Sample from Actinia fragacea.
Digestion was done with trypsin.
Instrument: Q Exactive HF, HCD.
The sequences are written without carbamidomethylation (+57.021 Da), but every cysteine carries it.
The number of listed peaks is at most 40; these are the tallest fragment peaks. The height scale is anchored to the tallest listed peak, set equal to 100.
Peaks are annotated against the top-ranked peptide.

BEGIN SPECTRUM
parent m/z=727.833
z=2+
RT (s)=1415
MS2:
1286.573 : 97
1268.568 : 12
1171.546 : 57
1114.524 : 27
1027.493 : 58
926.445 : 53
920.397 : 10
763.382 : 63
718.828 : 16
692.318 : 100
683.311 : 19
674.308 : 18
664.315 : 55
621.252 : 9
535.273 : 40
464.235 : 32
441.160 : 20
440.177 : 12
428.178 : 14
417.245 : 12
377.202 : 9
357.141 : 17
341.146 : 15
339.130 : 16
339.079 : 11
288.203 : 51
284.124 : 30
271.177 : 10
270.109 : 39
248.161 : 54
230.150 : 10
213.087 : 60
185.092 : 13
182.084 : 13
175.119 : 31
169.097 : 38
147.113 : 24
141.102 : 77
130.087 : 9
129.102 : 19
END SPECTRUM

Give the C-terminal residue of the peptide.
K, that is, lysine.

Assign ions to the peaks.
y(1) 147.113; y(2) 248.161; y(3) 377.202; y(4) 464.235; y(5) 535.273; y(6) 664.315; y(7) 763.382; y(8) 926.445; y(9) 1027.493; y(10) 1114.524; y(11) 1171.546; y(12) 1286.573; y(13)^2 692.318; b(2) 169.097; b(3) 284.124; b(4) 341.146; b(5) 428.178; b(9) 920.397; y(1)-H2O 129.102; y(1)-NH3 130.087; y(2)-H2O 230.150; y(12)-H2O 1268.568; y(13)-H2O^2 683.311; a(2) 141.102; parent-H2O^2 718.828; int PD-CO 185.092; int PD 213.087; int PDG 270.109; int PDGS 357.141; int PDGSTY 621.252

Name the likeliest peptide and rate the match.
APDGSTYVEASETK
Probability: 0.90
Could also be: none in contention